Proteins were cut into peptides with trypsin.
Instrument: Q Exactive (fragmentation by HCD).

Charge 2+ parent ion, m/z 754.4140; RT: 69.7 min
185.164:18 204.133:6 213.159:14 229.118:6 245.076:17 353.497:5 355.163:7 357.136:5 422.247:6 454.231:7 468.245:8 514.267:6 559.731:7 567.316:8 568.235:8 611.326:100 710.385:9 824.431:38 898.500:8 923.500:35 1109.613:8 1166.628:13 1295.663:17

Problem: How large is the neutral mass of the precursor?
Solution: Neutral mass: 1506.813 Da; formula: (m/z − 1.00728) × 2.

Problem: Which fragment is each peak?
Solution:
| m/z | ion |
|---|---|
| 514.267 | y5 |
| 611.326 | y6 +P |
| 710.385 | y7 +V |
| 824.431 | y8 +N |
| 923.500 | y9 +V |
| 1109.613 | y11 +SV |
| 1166.628 | y12 +G |
| 1295.663 | y13 +E |
| 213.159 | b2 +IV |
| 468.245 | b5-18 |
| 567.316 | b6-18 |
| 185.164 | a2 |
| 229.118 | internal VE |

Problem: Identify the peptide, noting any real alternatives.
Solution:
* IVEGSVVNVPPQGGR (99%)

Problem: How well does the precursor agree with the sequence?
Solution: By calculation the m/z is 754.4150, which means an error of -1.3 ppm.

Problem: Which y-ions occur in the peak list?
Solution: y5, y6, y7, y8, y9, y11, y12 and y13.

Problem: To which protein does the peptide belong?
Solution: ATP-dependent Clp protease ATP-binding subunit ClpX (clpX, O67356), residues 213 to 227.

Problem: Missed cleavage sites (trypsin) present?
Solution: None were missed.